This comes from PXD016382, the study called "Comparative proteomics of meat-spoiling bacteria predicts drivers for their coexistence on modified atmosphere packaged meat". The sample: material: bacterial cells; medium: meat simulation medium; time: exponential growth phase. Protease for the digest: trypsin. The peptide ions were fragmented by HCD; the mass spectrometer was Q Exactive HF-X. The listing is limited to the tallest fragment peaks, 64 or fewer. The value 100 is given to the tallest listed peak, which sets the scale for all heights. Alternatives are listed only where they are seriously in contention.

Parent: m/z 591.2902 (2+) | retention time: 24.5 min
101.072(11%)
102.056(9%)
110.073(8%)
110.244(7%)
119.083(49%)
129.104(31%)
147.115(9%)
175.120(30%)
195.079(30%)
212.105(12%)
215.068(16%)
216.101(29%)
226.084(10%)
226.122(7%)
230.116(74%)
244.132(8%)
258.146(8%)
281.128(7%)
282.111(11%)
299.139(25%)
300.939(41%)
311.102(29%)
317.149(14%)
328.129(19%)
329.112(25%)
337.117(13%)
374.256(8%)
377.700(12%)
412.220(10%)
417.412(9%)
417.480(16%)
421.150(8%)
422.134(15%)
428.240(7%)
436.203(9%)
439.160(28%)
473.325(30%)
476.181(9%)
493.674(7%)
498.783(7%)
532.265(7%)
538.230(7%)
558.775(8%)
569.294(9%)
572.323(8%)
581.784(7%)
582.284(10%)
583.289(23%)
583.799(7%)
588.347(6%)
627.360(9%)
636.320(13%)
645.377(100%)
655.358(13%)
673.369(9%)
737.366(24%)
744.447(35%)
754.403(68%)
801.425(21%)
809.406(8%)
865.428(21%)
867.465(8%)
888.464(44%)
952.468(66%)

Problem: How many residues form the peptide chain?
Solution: Residue count: 11.

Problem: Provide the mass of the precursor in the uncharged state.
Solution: First m/z − 1.00728, then × 2: 1180.566 Da.

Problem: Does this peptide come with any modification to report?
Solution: Modified: yes (oxidation on M10).

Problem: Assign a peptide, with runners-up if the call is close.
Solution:
- TQSGATSLNM(ox)R, probability 99%

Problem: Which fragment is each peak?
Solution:
m/z 101.072: imm Q
m/z 175.120: y1
m/z 212.105: b2-H2O
m/z 216.101: SGA internal
m/z 230.116: b2
m/z 299.139: b3-H2O
m/z 317.149: b3
m/z 436.203: y3
m/z 532.265: y4-NH3
m/z 572.323: y5-CH4SO
m/z 582.284: precursor-H2O 2+
m/z 636.320: y5
m/z 673.369: y6-CH4SO
m/z 737.366: y6
m/z 801.425: y8-CH4SO
m/z 865.428: y8
m/z 888.464: y9-CH4SO
m/z 952.468: y9